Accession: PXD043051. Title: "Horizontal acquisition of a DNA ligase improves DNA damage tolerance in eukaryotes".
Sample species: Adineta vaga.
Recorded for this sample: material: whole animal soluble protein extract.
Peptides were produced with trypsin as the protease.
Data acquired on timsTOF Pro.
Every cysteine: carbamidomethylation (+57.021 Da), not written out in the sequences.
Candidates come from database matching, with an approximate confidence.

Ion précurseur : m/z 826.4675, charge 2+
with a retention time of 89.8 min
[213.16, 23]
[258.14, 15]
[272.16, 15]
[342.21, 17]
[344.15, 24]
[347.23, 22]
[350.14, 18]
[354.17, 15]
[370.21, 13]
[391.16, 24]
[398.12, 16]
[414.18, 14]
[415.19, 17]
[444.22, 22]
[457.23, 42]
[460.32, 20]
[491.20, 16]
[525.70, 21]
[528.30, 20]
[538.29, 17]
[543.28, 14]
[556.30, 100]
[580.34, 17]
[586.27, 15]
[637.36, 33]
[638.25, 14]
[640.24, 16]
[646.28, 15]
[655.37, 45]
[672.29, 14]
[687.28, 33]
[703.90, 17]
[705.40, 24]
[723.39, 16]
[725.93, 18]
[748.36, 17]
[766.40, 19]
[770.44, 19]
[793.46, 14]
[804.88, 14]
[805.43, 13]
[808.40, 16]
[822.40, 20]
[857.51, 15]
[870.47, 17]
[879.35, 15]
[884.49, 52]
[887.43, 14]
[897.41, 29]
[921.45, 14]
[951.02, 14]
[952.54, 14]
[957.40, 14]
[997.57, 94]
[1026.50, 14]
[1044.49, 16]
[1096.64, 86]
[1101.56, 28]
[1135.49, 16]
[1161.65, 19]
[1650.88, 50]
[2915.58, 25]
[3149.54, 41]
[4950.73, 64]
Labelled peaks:
347.23 → y3+ +VTK
460.32 → y4+ +I
770.44 → y6+ +YF
884.49 → y7+ +N
997.57 → y8+ +I
1096.64 → y9+ +V
213.16 → b2+ +LV
342.21 → b3+ +E
457.23 → b4+ +D
556.30 → b5+ +V
655.37 → b6+ +V
538.29 → b5-H2O+
637.36 → b6-H2O+
528.30 → a5+
344.15 → internal VED
Peptide call: LVEDVVINYFIVTK
Assignment confidence: low, 60%
Could also be: LVEDVIVNYFIVTK, very low, 15%; something else, very low, 25%
The order of two neighbouring residues is in doubt.
Precursor neutral mass: 1650.920 Da